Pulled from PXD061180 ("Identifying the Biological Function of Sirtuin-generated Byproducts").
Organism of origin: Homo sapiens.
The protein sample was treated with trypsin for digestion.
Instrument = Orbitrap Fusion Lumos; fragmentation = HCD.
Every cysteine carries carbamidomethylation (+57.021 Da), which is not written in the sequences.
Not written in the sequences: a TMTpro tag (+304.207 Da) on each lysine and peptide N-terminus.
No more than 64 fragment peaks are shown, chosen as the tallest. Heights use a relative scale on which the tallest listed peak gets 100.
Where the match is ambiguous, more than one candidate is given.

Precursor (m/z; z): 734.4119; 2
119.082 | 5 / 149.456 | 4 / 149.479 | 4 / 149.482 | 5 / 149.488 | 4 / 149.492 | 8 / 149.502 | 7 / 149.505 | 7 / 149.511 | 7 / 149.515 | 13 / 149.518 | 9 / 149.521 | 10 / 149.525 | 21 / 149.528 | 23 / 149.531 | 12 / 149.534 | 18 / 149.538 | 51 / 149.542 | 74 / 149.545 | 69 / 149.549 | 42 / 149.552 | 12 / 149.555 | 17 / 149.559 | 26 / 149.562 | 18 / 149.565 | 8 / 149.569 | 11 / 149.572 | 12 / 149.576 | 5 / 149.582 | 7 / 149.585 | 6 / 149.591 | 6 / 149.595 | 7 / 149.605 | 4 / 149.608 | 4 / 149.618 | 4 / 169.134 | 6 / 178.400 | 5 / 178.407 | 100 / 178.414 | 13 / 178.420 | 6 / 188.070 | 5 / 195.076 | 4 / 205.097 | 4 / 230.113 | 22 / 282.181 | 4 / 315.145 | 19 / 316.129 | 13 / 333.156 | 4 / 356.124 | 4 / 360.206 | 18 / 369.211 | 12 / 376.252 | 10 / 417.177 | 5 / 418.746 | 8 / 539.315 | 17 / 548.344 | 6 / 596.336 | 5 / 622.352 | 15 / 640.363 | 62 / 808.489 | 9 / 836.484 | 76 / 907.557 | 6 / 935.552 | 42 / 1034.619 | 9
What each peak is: 205.097 y1 +W | 333.156 y2 +Q | 376.252 b1 +A | 539.315 b2 +Y | 640.363 b3 +T | 836.484 b5 +PV | 935.552 b6 +V | 1034.619 b7 +V | 315.145 y2-H2O | 316.129 y2-NH3 | 417.177 y3-NH3 | 622.352 b3-H2O | 808.489 a5 | 907.557 a6
Peptide call: AYTPVVVTQW (very high, 99%)
Formula: C64[13C]7H107N13[15N]2O18 | Theoretical neutral mass: 1466.8094 Da | Mass error: -0.1 ppm | Explained intensity: 28% | Backbone bonds with an ion: 8 of 9 | Source protein: Cyclin-dependent kinase 11A (CDK11A, Q9UQ88) | Taxon: Homo sapiens | Termini: one end was not made by the enzyme | Order not fixed by the main ion series: P4-V5